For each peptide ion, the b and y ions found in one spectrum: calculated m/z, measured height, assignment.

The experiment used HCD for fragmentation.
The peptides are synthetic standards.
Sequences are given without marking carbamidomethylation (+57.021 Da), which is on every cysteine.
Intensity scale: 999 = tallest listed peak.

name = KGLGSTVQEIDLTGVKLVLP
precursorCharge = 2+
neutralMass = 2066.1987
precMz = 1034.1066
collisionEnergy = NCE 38
m/z,abundance,Annotation
116.071,266,y1
229.155,175,y2
299.208,189,b3
443.261,207,b5
507.285,120,b10++
544.309,284,b6
564.798,363,b11++
643.377,484,b7
700.375,212,b14++
771.436,336,b8
856.496,119,y16++
870.499,626,b17++
900.479,649,b9
920.033,114,b18++
1013.563,460,b10
1128.589,999,b11
1241.674,168,b12
1342.721,124,b13
1399.743,248,b14
1498.811,198,b15

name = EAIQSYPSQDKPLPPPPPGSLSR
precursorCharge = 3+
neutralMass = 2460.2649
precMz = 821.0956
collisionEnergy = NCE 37
m/z,abundance,Annotation
175.119,42,y1
201.087,370,b2
262.151,14,y2
308.674,46,y6++
314.171,76,b3
357.201,233,y7++
375.235,13,y3
405.727,242,y8++
442.230,21,b4
454.253,242,y9++
462.267,15,y4
502.780,173,y10++
519.289,24,y5
529.262,27,b5
616.341,190,y6
671.896,38,y13++
692.325,8,b6
713.394,295,y7
729.409,5,y14++
793.438,97,y15++
810.447,542,y8
836.954,9,y16++
885.481,99,y17++
907.500,492,y9
967.013,23,y18++
1004.552,999,y10
1010.529,28,y19++
1100.568,6,b21++
1117.636,62,y11
1214.689,529,y12
1342.784,32,y13
1457.811,24,y14
1672.902,7,y16

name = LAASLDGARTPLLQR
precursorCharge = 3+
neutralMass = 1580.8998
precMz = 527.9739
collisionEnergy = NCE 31
m/z,abundance,Annotation
175.119,27,y1
185.128,172,b2
256.166,21,b3
303.178,5,y2
343.198,9,b4
416.262,2,y3
442.277,2,y7++
477.796,2,y8++
506.307,245,y9++
563.820,115,y10++
620.362,104,y11++
626.398,19,y5
663.878,292,y12++
699.397,999,y13++
704.401,2,b14++
727.446,13,y6
734.915,544,y14++
1053.569,2,b11

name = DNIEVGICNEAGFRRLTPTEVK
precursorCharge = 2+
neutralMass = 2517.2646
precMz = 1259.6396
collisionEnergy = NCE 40
m/z,abundance,Annotation
147.113,80,y1
230.077,999,b2
246.181,68,y2
343.161,374,b3
375.224,24,y3
472.204,263,b4
571.272,33,b5
573.324,127,y5
628.294,59,b6
674.372,25,y6
687.896,86,y12++
889.454,26,y15++
943.557,29,y8
974.507,29,y17++
1024.041,105,y18++
1088.563,45,y19++
1137.053,75,b20++
1202.126,189,y21++

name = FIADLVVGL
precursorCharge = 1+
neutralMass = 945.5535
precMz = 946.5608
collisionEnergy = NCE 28
m/z,abundance,Annotation
261.160,282,b2
288.192,106,y3
332.197,112,b3
447.224,988,b4
560.308,718,b5
659.376,999,b6
758.445,162,b7

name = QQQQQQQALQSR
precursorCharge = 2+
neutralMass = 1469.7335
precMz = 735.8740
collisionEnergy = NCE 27
m/z,abundance,Annotation
175.119,145,y1
257.124,539,b2
262.151,737,y2
385.183,496,b3
390.210,999,y3
503.294,740,y4
513.242,215,b4
574.331,823,y5
607.815,302,y10++
702.389,633,y6
830.448,774,y7
897.417,122,b7
958.506,846,y8
1086.565,531,y9
1214.624,550,y10